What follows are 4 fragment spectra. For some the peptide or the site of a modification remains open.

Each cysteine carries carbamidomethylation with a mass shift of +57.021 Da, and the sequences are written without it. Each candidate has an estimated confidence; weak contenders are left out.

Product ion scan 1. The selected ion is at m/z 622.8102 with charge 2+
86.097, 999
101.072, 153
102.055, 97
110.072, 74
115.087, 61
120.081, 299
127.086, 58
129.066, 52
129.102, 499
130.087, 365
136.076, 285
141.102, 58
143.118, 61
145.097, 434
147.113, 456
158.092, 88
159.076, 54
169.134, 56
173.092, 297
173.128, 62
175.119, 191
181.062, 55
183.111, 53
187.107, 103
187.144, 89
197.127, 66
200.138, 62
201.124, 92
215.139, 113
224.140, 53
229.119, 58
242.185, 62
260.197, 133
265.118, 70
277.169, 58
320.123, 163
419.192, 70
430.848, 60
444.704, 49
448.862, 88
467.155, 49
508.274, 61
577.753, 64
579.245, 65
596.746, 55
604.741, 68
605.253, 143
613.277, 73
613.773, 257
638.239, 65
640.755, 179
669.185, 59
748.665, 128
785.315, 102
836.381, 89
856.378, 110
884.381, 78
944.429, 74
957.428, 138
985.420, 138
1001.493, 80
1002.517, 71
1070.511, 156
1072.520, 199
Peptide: TAAENEFVTLK with a sodium ion in place of a proton (+21.982 Da); the site is not settled
Match probability: 0.90
Measured neutral mass: 1243.606 Da
Fragment annotation: immonium L/I at 86.097; y1-H2O at 129.102; y1 at 147.113; a2 at 145.097; y1-NH3 at 130.087; immonium F at 120.081; b2 at 173.092; y9 at 1072.520; a9 at 957.428; b9 at 985.420; y2 at 260.197; internal TL at 215.139; a8 at 856.378; b7 at 785.315; immonium E at 102.055; internal VT at 201.124; internal TL-CO at 187.144; y8 at 1001.493; b8 at 884.381; internal TL-H2O at 197.127; b6 at 638.239; y2-H2O at 242.185; internal VT-CO at 173.128

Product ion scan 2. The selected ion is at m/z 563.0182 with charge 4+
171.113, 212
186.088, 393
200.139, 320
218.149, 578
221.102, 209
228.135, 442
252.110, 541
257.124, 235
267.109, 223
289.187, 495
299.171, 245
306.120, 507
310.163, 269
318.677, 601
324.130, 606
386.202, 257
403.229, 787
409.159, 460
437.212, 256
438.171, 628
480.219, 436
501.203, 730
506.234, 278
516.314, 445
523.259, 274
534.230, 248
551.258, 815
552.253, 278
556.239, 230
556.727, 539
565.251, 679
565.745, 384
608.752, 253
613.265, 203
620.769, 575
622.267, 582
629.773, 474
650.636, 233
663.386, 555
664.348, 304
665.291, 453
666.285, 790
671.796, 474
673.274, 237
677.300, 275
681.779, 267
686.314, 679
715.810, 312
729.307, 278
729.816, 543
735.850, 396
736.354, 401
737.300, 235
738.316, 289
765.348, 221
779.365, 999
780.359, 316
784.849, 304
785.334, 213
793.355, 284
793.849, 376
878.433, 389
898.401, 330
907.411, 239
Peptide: LGEHNIDVLEGNEQFINAAK with a calcium ion in place of two protons (+37.947 Da); the site is not settled
Match probability: 0.90
Measured neutral mass: 2248.044 Da
Fragment annotation: b7 at 779.365; b5 at 551.258; y4 at 403.229; y10 2+ at 565.251; y12 2+ at 686.314; internal GEHN at 438.171; internal GEH at 324.130; y2 at 218.149; y11-H2O 2+ at 620.769; y6 at 663.386; b13 2+ at 729.816; internal HN at 252.110; internal GEH-H2O at 306.120; y3 at 289.187; y11 2+ at 629.773; y5 at 516.314; internal NI at 228.135; internal HNID at 480.219; y13 2+ isotope at 736.354; y13 2+ at 735.850; internal NA at 186.088; b8 at 878.433; b14 2+ at 793.849; y16-NH3 2+ at 898.401; y2-H2O at 200.139; b14-H2O 2+ at 784.849; b6 at 664.348; y14 2+ at 793.355; y12-H2O 2+ at 677.300; a5 at 523.259; y4-NH3 at 386.202; b4 at 437.212; b5-NH3 at 534.230; internal INA at 299.171; internal NAA at 257.124; y17 3+ at 650.636; y10-H2O 2+ at 556.239; internal EH at 267.109; b14-NH3 2+ at 785.334; b2 at 171.113

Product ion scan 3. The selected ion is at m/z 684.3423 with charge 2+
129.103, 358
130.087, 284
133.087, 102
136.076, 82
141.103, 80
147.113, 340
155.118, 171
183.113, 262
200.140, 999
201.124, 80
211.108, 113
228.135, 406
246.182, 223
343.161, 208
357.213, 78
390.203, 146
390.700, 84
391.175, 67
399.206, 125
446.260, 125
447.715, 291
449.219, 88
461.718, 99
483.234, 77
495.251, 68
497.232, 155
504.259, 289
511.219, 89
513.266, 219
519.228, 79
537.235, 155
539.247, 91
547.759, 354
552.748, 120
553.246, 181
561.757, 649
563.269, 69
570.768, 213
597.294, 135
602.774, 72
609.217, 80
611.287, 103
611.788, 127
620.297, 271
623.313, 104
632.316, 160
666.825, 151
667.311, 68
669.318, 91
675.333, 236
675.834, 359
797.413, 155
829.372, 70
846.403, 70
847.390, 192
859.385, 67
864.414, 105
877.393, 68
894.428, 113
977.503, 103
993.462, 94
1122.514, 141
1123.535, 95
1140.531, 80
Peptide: no confident match
Measured neutral mass: 1366.670 Da

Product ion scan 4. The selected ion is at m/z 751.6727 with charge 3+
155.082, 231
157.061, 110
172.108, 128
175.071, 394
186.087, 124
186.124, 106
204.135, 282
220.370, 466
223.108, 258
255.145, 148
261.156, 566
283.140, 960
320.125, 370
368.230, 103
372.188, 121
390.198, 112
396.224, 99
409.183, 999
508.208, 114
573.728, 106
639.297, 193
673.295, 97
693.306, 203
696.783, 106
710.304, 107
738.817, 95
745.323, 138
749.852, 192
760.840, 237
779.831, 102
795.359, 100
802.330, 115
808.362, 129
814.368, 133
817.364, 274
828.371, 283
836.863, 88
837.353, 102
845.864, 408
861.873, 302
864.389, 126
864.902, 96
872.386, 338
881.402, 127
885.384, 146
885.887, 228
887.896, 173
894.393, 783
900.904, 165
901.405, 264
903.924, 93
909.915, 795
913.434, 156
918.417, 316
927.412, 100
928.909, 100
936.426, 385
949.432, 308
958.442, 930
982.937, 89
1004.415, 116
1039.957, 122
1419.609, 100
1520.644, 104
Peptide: SSYPGQITGNMICVGFLEGGK, carrying a calcium ion in place of two protons (+37.947 Da) at an undetermined site
Match probability: 0.90
Measured neutral mass: 2251.996 Da
Fragment annotation: internal PGQ at 283.140; y18 2+ at 958.442; y17 2+ at 909.915; y3 at 261.156; b2 at 175.071; b3-H2O at 320.125; y16-H2O 2+ at 872.386; y18-H2O 2+ at 949.432; y2 at 204.135; y15 2+ at 817.364; y17-NH3 2+ at 901.405; y14 2+ at 760.840; y18 3+ at 639.297; y17-H2O 2+ at 900.904; y7 at 745.323; y15-H2O 2+ at 808.362; y16 2+ at 881.402; y19 2+ at 1039.957; y9 at 1004.415; b2-H2O at 157.061; y13 2+ at 710.304; y2-H2O at 186.124; y14 at 1520.644; y13 at 1419.609; internal PGQI at 396.224; y12-NH3 2+ at 673.295

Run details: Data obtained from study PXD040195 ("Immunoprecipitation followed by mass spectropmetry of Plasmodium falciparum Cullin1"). The sample was obtained from Plasmodium falciparum 3D7. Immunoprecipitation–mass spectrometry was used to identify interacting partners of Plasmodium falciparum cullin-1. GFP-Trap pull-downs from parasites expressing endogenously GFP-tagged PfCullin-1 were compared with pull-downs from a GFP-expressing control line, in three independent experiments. The protease here was trypsin. Acquired on Q Exactive HF with HCD.